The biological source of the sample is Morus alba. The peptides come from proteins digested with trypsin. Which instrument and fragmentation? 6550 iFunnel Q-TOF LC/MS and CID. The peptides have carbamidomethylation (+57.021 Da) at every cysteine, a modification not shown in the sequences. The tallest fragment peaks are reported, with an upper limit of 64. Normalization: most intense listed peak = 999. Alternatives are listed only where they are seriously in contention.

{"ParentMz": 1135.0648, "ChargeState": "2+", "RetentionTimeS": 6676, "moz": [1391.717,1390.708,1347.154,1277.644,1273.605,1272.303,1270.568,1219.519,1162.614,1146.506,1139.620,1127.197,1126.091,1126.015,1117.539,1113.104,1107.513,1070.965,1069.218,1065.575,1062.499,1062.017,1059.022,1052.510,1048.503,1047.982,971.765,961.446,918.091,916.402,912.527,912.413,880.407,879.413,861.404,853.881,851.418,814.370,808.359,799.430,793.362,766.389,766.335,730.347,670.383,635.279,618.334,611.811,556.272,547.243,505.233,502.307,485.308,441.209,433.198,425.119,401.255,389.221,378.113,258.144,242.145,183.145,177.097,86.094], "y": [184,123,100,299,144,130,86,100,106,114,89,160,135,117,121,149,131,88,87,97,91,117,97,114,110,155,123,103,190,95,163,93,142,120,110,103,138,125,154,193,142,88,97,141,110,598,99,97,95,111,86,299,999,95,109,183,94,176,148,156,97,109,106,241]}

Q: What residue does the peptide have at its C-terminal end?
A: The residue is lysine (K).

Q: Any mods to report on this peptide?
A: None.

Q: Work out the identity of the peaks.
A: y4 at 485.308; y11 at 1277.644; b5 at 502.307; L/I immonium at 86.094; y7 at 799.430; y12 isotope at 1391.717; b4 at 389.221; y8 at 912.527; y2-NH3 at 258.144; int DMM at 378.113; b7-H2O at 730.347; a8 at 851.418; b10 at 1107.513; y12 at 1390.708; b8 at 879.413; b8-H2O at 861.404; y6 at 670.383; y10 at 1162.614; b11 at 1270.568

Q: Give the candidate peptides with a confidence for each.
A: AIGFIDMMIDYSLENAPLQK
Certainty: confident, 99%
Next best: none

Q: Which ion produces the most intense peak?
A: m/z 485.308 corresponds to y4, i.e. the last 4 residues (PLQK), charge 1+.

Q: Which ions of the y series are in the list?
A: y4, y6, y7, y8, y10, y11 and y12.